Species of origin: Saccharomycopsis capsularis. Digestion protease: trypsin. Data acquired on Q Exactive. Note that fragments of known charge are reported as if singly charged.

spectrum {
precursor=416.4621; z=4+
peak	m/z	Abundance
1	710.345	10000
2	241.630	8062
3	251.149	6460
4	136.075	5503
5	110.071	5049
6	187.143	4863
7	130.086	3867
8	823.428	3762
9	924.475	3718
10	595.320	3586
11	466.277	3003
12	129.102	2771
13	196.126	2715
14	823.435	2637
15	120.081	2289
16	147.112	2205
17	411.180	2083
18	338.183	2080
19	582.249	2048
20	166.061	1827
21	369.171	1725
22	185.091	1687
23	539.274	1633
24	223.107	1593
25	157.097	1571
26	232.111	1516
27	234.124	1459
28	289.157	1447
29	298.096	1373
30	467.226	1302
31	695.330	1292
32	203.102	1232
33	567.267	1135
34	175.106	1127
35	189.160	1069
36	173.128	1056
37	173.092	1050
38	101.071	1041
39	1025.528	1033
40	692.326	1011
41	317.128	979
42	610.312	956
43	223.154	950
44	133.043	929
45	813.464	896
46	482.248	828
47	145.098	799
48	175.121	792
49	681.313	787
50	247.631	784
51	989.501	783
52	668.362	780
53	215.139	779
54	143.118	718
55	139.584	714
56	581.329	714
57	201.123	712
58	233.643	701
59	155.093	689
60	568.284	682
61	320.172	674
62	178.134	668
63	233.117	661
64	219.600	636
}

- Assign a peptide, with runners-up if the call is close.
  LHC(+57.02)VGATTIDEYRK - very strong, 99%

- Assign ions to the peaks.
  y5 = 710.345, b2 = 251.149, Y immonium = 136.075, H immonium = 110.071, int TI-28 = 187.143, y1-17 = 130.086, y6 = 823.428, y7 = 924.475, y4 = 595.320, y3 = 466.277, y1-18 = 129.102, y1 = 147.112, b3 = 411.180, int TT-18 = 185.091, a5 = 539.274, int VG = 157.097, y4-18(2+) = 289.157, int HC(+57.02) = 298.096, int TT = 203.102, b5 = 567.267, int TT-28 = 175.106, int AT = 173.092, y8 = 1025.528, int C(+57.02)VG = 317.128, a2 = 223.154, C(cam) immonium = 133.043, int AT-28 = 145.098, int TI = 215.139, y3(2+) = 233.643, y10-18(2+) = 568.284, int YR = 320.172

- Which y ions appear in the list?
  y1, y3, y4, y5, y6, y7 and y8.